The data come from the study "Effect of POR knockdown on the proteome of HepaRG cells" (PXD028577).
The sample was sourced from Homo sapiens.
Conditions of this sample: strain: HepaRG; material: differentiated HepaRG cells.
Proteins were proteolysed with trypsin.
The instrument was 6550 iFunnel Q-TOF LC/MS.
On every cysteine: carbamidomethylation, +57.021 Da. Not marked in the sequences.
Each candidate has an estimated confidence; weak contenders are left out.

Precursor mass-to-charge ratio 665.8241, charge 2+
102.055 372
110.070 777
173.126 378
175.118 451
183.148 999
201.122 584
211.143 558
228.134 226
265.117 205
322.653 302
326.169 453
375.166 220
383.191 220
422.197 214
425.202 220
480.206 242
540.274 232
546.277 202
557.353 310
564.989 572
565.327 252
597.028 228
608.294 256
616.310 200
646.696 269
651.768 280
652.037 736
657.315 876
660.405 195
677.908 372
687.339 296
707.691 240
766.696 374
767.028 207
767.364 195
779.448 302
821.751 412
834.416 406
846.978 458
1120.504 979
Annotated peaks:
ion	m/z
y1	175.12
y4	540.27
y5	687.34
y6	834.42
y9	1120.50
b2	211.14
b3	326.17
b4	383.19
y3-NH3	422.20
y10-H2O++	608.29
b5-NH3	480.21
a2	183.15
prec-NH3++	657.32
internal TY	265.12
First choice: PIDGNFFTYTR
Reliability: confident
Competing matches: none close
Mods: none
Molecular formula: C62H87N15O18
Error: -1.3 ppm
Backbone bonds with an ion: 7 of 10
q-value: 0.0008
Protein match: Aldehyde dehydrogenase 1A1 (ALDH1A1, P00352)
Location: 146-156
Neutral mass: 1329.634 Da
Termini: one end was not made by the enzyme
Residues whose order the peaks leave open: P1-I2, T8-T10